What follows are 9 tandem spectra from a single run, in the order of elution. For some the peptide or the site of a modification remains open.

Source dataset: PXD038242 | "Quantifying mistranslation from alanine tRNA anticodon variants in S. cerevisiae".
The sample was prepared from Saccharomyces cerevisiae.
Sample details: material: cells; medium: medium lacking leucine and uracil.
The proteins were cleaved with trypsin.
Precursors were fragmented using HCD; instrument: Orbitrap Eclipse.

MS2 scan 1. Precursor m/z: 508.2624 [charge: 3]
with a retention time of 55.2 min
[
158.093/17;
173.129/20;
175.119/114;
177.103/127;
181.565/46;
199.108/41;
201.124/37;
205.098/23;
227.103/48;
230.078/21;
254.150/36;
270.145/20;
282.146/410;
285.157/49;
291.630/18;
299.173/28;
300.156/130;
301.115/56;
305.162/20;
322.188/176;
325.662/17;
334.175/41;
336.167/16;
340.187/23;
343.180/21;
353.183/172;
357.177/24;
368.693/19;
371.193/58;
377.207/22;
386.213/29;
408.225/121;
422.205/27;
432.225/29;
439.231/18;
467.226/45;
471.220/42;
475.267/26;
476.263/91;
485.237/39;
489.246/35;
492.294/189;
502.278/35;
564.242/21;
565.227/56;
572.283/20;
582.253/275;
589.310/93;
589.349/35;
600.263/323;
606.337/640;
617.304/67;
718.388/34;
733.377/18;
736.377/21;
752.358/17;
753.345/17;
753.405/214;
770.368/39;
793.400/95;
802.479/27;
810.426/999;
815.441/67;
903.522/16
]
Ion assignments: 158.093 is y1-NH3; 175.119 is y1; 177.103 is internal GF-CO; 205.098 is internal GF; 230.078 is internal ND; 282.146 is b2-H2O; 285.157 is internal NK[Acetyl]; 291.630 is b5-H2O²⁺; 300.156 is b2; 301.115 is internal AND; 305.162 is y2-NH3; 322.188 is y2; 353.183 is b3-H2O; 357.177 is b6²⁺; 368.693 is y5-NH3²⁺; 371.193 is b3; 377.207 is y5²⁺; 432.225 is internal FNK[Acetyl]; 467.226 is b4-H2O; 471.220 is internal K[Acetyl]AND; 475.267 is y3-NH3; 485.237 is b4; 489.246 is internal GFNK[Acetyl]; 492.294 is y3; 582.253 is b5-H2O; 589.310 is y4-NH3; 600.263 is b5; 606.337 is y4; 736.377 is y5-NH3; 752.358 is b7-H2O; 753.345 is b7-NH3; 753.405 is y5; 770.368 is b7; 793.400 is y6-NH3; 810.426 is y6
Candidates:
#1 EK[Acetyl]ANDIGFNK[Acetyl]FR (90%)
Matched intensity: 81%; From protein: Small ribosomal subunit protein uS14A (RPS29A, P41057); Residues whose order the peaks leave open: E1-K2

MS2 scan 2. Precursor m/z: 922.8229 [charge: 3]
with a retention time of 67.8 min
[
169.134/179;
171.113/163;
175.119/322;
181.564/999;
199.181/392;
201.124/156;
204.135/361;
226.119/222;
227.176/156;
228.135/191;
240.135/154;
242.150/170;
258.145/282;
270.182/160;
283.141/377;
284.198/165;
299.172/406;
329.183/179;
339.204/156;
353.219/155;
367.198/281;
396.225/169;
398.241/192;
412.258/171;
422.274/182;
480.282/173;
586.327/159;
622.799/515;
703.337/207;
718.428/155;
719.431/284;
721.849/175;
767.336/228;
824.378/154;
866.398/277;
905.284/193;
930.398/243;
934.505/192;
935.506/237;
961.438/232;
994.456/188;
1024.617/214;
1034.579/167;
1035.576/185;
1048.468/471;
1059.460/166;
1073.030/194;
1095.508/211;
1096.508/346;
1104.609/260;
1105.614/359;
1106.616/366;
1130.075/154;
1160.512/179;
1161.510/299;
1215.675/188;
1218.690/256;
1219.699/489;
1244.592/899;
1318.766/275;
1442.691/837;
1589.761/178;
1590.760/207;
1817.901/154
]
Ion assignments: 199.181 is a2; 204.135 is y2; 227.176 is b2; 283.141 is internal GPQ; 284.198 is b3; 299.172 is internal K[Acetyl]AG; 329.183 is internal QLS; 339.204 is internal PQL; 367.198 is y3; 396.225 is internal LGPQ; 480.282 is y4; 622.799 is y11²⁺; 721.849 is y13²⁺; 824.378 is y7; 961.438 is y8; 1048.468 is y9; 1073.030 is y19²⁺; 1244.592 is y11; 1442.691 is y13; 1589.761 is y14; 1590.760 is y14 iso1
Candidates:
#1 LLGPQLSK[Acetyl]AGK[Acetyl]FPTPVSHNDDLYGK (90%)
Matched intensity: 39%; From protein: Large ribosomal subunit protein uL1A (RPL1A, P0CX43); Residues whose order the peaks leave open: P4-L6, S7-K11, P13-T14, P15-V16, N19-D21, G24-K25

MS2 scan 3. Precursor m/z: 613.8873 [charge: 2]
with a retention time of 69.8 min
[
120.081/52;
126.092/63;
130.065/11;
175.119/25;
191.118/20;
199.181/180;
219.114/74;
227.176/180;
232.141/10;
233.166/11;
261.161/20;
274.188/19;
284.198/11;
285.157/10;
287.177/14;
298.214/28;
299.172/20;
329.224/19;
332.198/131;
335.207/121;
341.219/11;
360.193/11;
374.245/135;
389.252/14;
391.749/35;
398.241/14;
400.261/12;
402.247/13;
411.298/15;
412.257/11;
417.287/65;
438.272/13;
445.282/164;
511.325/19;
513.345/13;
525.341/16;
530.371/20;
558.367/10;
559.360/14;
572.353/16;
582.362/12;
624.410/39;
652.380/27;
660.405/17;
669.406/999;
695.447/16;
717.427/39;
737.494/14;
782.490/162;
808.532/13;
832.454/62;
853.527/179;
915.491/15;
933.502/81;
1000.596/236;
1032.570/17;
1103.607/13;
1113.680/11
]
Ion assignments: 120.081 is immonium F; 126.092 is immonium K(ac)-NH3; 175.119 is y1; 191.118 is internal FA-CO; 199.181 is a2; 219.114 is internal FA; 227.176 is b2; 232.141 is y2; 233.166 is internal LF-CO; 261.161 is internal LF; 332.198 is internal LFA; 335.207 is y5²⁺; 341.219 is internal K[Acetyl]K[Acetyl]; 374.245 is b3; 391.749 is y6²⁺; 398.241 is internal K[Acetyl]K[Acetyl]G; 402.247 is y3; 417.287 is a4; 438.272 is internal PK[Acetyl]K[Acetyl]; 445.282 is b4; 530.371 is a5; 558.367 is b5; 572.353 is y4; 652.380 is y5-NH3; 669.406 is y5; 782.490 is y6; 853.527 is y7; 1000.596 is y8; 1113.680 is y9
Candidates:
#1 LLFAIPK[Acetyl]K[Acetyl]GR (90%)
Matched intensity: 83%; From protein: ATP phosphoribosyltransferase (HIS1, P00498); Residues whose order the peaks leave open: none

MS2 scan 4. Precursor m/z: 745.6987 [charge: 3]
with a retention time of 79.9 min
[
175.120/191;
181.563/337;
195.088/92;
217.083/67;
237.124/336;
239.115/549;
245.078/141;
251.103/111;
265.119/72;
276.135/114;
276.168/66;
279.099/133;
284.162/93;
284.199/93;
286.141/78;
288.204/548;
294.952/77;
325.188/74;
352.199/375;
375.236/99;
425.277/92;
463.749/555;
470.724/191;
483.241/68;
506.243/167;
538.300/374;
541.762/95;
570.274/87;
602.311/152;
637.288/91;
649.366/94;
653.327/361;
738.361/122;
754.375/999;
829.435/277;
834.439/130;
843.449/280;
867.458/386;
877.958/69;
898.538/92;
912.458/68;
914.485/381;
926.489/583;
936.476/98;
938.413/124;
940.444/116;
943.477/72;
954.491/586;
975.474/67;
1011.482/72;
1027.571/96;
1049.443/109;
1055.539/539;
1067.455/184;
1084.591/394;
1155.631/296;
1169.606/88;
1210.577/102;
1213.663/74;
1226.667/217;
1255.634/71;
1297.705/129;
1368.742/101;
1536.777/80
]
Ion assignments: 175.120 is y1; 276.168 is y2; 375.236 is y3; 538.300 is y4; 653.327 is y5; 754.375 is y6; 867.458 is y7; 936.476 is y8-H2O; 954.491 is y8; 1055.539 is y9
Candidates:
#1 YNSTK[Carbamyl]SVDELTSLTDYVTR (70%)
#2 [Carbamyl]-YNSTKSVDELTSLTDYVTR (20%)
Localization is not certain.

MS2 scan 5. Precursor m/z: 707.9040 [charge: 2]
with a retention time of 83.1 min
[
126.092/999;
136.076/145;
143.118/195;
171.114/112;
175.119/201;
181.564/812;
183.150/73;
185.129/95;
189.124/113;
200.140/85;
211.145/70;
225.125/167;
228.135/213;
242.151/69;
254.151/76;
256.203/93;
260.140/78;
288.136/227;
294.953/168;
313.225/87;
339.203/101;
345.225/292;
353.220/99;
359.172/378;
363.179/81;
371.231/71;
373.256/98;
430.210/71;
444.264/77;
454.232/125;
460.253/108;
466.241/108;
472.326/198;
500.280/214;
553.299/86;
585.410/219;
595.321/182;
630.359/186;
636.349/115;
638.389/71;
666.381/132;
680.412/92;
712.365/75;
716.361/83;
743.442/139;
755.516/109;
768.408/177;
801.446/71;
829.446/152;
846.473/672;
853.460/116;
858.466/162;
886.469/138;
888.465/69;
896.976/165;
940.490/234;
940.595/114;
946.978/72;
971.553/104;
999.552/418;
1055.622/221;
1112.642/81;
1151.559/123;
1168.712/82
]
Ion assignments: 126.092 is immonium K(ac)-NH3; 136.076 is immonium Y; 143.118 is immonium K(ac); 171.114 is y2-H2O; 183.150 is a2; 189.124 is y2; 211.145 is b2; 228.135 is y3-H2O; 500.280 is b8²⁺; 638.389 is a6; 666.381 is b6; 829.446 is b7; 971.553 is a8; 999.552 is b8; 1112.642 is b9
Candidates:
#1 LPLQDVYK[Acetyl]IGGIG (80%)

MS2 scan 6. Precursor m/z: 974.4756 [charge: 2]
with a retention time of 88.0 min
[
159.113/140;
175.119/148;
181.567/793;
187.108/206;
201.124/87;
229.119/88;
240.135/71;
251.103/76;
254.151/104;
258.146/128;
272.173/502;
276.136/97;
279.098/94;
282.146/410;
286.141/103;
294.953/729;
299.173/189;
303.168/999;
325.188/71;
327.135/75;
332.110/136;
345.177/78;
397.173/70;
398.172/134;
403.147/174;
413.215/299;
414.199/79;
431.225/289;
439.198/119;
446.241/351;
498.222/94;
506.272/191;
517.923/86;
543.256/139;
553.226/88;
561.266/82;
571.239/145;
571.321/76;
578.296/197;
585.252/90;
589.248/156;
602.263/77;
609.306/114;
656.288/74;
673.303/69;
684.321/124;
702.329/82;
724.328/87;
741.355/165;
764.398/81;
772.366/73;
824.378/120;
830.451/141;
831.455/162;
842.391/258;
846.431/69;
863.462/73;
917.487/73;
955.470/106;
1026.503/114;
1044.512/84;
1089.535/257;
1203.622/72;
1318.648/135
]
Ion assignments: 159.113 is a2; 187.108 is b2; 240.135 is b3-H2O; 258.146 is b3; 286.141 is y2-NH3; 303.168 is y2; 332.110 is internal SED; 345.177 is b4; 398.172 is internal AYY; 403.147 is internal ASED; 413.215 is y3-H2O; 414.199 is y3-NH3; 431.225 is y3; 439.198 is internal YFQ; 446.241 is internal FQK[Acetyl]; 561.266 is y4-NH3; 571.239 is b6-H2O; 578.296 is y4; 589.248 is b6; 602.263 is internal YYFQ; 609.306 is internal YFQK[Acetyl]; 684.321 is b7-H2O; 702.329 is b7; 724.328 is y5-NH3; 741.355 is y5; 842.391 is b9-H2O; 955.470 is b10-H2O; 1026.503 is b11-H2O; 1044.512 is b11
Candidates:
#1 SVASEDLGTIAYYFQK[Acetyl]N (99%)
Matched intensity: 47%; From protein: ATP-dependent 6-phosphofructokinase subunit alpha (PFK1, P16861); Cleavage: one end was not made by the enzyme; Residues whose order the peaks leave open: S1-V2, E5-D6, G8-A11, K16-N17

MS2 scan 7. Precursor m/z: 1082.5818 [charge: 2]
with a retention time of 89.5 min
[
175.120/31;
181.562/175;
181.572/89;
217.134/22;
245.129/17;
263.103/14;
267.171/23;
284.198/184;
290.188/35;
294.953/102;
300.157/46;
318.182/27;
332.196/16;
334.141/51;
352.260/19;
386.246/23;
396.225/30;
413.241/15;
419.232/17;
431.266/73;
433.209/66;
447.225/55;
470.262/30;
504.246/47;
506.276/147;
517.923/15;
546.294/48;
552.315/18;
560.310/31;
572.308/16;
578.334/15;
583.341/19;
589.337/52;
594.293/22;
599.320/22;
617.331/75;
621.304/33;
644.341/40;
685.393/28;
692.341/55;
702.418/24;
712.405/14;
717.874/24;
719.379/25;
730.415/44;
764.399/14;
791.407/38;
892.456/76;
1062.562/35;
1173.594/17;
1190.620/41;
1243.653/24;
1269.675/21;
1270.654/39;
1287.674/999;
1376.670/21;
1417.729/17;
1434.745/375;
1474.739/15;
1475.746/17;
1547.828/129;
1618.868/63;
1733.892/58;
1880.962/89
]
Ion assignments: 175.120 is y1; 217.134 is internal FP-CO; 245.129 is internal FP; 263.103 is internal FD; 267.171 is b2-NH3; 284.198 is b2; 290.188 is internal K[Acetyl]F-CO; 300.157 is internal DAL; 318.182 is internal K[Acetyl]F; 332.196 is internal ALF; 334.141 is internal FDA; 396.225 is internal PQK[Acetyl]; 431.266 is b3; 433.209 is internal K[Acetyl]FD; 447.225 is internal FDAL; 504.246 is internal K[Acetyl]FDA; 506.276 is y4; 546.294 is b4; 589.337 is a5; 599.320 is b5-H2O; 617.331 is b5; 621.304 is y5; 644.341 is y11²⁺; 692.341 is y6; 702.418 is a6; 712.405 is b6-H2O; 717.874 is y12²⁺; 730.415 is b6; 791.407 is y7; 892.456 is y8; 1062.562 is y9; 1173.594 is y10-NH3; 1190.620 is y10; 1269.675 is y11-H2O; 1270.654 is y11-NH3; 1287.674 is y11; 1417.729 is y12-NH3; 1434.745 is y12; 1547.828 is y13; 1618.868 is y14; 1733.892 is y15; 1880.962 is y16
Candidates:
#1 LK[Acetyl]FDALFPQK[Acetyl]TVADTVMR (90%)
Matched intensity: 82%; From protein: Asparagine synthetase [glutamine-hydrolyzing] 1 (ASN1, P49089); Residues whose order the peaks leave open: L1-K2, T15-M17

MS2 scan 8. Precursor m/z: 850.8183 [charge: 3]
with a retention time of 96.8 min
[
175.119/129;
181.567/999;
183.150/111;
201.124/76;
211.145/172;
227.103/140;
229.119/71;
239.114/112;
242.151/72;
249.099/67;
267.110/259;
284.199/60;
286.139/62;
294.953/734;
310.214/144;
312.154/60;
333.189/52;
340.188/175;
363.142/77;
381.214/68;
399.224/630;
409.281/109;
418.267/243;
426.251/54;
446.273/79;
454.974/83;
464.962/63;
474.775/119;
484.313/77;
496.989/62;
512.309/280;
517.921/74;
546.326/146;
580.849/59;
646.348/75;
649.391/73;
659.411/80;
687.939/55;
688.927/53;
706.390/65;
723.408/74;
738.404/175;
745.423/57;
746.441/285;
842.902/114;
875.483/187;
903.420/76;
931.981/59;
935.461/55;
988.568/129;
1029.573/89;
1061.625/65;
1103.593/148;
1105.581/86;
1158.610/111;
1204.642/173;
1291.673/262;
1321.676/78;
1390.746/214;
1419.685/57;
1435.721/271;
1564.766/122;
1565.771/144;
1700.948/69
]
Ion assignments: 201.124 is a2; 229.119 is b2; 310.214 is internal PLV; 340.188 is internal IPE; 381.214 is b3-H2O; 399.224 is b3; 409.281 is internal PLVV; 418.267 is y3; 426.251 is b7²⁺; 474.775 is b8²⁺; 484.313 is a4; 512.309 is b4; 546.326 is y4; 580.849 is b10²⁺; 646.348 is y11²⁺; 649.391 is internal PEIPLV; 659.411 is y5; 738.404 is b6; 746.441 is y6; 875.483 is y7; 988.568 is y8; 1061.625 is b9; 1103.593 is y9; 1204.642 is y10; 1291.673 is y11; 1390.746 is y12
Candidates:
#1 VEK[Acetyl]IPEIPLVVSTDLESIQK[Acetyl]TK (85%)
#2 VEK[Acetyl]IPEIPLVVSTDLESIQKTK[Acetyl] (5%)
Localization is not certain.
Matched intensity: 45%; Residues whose order the peaks leave open: V1-E2, P5-E6, K20-K22

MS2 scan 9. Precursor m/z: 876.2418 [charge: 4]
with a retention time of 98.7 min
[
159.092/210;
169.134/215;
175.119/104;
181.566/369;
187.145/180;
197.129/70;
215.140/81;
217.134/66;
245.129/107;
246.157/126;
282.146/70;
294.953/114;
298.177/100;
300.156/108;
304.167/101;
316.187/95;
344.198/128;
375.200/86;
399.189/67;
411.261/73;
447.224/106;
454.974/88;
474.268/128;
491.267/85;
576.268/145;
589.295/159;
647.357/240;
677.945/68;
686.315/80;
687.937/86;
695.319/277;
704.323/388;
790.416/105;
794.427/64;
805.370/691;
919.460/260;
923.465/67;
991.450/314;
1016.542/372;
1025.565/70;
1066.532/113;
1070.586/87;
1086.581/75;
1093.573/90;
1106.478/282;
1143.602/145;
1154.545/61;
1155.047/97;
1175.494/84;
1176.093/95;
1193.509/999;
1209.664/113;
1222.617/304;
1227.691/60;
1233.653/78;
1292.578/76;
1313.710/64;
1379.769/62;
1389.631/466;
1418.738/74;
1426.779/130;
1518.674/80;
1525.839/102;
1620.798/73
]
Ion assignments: 175.119 is y1; 187.145 is a2; 197.129 is b2-H2O; 215.140 is b2; 298.177 is b3-H2O; 316.187 is b3; 411.261 is b4-H2O; 1016.542 is y18²⁺; 1086.581 is y9; 1143.602 is y10; 1233.653 is y22²⁺; 1313.710 is y11; 1426.779 is y12
Candidates:
#1 TITLPGLINIATYVPNASHVIK[Acetyl]GPAELK[Acetyl]ETTR (40%)